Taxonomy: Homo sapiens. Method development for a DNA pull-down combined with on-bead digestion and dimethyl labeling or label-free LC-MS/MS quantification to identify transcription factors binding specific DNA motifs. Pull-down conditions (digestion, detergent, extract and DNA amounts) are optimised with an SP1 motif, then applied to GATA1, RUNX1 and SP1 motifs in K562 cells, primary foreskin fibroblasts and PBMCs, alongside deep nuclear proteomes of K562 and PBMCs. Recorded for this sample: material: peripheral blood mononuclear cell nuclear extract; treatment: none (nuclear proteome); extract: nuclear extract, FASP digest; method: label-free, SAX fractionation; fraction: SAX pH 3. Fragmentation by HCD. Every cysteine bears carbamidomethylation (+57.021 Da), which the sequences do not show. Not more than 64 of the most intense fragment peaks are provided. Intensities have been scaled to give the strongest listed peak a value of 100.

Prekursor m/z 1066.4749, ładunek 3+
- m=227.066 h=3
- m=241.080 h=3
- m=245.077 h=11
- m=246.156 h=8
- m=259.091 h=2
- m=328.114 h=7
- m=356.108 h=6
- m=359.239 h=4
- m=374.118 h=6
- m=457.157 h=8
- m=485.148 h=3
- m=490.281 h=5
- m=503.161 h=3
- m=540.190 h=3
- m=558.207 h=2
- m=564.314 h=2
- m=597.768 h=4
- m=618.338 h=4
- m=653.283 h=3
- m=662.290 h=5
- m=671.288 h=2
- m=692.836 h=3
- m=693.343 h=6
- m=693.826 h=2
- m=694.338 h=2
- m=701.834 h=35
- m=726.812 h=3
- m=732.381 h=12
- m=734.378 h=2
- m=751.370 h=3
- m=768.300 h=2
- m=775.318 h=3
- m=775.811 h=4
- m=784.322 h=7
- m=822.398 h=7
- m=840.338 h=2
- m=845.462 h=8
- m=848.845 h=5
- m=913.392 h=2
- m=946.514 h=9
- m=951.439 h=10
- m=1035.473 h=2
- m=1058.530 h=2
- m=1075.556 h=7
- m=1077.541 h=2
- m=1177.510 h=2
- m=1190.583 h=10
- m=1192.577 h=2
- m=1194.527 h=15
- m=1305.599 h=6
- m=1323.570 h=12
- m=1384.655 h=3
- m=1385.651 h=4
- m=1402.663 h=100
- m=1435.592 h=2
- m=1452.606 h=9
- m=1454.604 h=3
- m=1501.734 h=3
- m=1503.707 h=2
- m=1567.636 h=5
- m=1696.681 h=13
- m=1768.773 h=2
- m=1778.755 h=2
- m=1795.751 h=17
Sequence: AILEHEEENEEEDEVPDDETLNQMIAR
Confidence in the match: very strong
Competing matches: none
Modified residues: none; Precursor mass error: +1.2 ppm; Backbone bonds with an ion: 19 of 26; Source protein: SWI/SNF-related matrix-associated actin-dependent regulator of chromatin subfamily A member 2 (SMARCA2, P51531); Location: 1219-1245; Taxon: Homo sapiens; Neutral mass: 3196.403 Da
Assigned peaks: 227.066 int(ED-H2O); 241.080 int(EE-H2O); 245.077 int(ED); 246.156 y2; 259.091 int(EE); 328.114 int(PDD); 356.108 int(EED-H2O); 359.239 y3; 374.118 int(EED); 457.157 int(PDDE); 490.281 y4; 503.161 int(EEED); 558.207 int(PDDET); 564.314 b5; 597.768 b10²⁺; 618.338 y5; 653.283 b11-H2O²⁺; 662.290 b11²⁺; 671.288 int(PDDETL); 692.836 y12-H2O²⁺; 701.834 y12²⁺; 726.812 b12²⁺; 732.381 y6; 751.370 y13²⁺; 775.318 b13-H2O²⁺; 775.811 b13-NH3²⁺; 784.322 b13²⁺; 822.398 b7; 840.338 b14-NH3²⁺; 845.462 y7; 848.845 b14²⁺; 946.514 y8; 951.439 b8; 1058.530 y9-NH3; 1075.556 y9; 1177.510 b10-NH3; 1190.583 y10; 1194.527 b10; 1305.599 y11; 1323.570 b11; 1384.655 y12-H2O; 1385.651 y12-H2O isotope; 1402.663 y12; 1435.592 b12-NH3; 1452.606 b12; 1501.734 y13; 1567.636 b13; 1696.681 b14; 1795.751 b15